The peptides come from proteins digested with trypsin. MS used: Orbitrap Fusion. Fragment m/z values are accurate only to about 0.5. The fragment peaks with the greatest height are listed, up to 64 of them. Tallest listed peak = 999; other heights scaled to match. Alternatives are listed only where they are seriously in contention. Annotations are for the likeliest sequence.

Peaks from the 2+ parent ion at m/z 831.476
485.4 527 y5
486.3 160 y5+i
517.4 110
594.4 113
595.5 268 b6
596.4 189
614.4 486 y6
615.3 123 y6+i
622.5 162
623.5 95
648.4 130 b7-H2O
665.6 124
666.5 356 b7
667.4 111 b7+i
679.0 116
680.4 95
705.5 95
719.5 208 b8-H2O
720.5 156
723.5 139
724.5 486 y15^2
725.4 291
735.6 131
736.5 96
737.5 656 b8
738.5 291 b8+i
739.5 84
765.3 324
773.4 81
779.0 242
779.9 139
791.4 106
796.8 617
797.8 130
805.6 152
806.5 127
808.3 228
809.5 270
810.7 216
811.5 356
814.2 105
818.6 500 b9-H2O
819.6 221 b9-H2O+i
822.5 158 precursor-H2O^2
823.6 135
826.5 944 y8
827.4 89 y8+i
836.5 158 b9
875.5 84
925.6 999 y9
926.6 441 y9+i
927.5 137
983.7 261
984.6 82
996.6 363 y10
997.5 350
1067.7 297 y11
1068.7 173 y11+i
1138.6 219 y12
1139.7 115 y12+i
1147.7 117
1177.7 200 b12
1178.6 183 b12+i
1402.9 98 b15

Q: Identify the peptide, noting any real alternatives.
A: LTPVLAAAVPDEPGALK (prob. 0.99)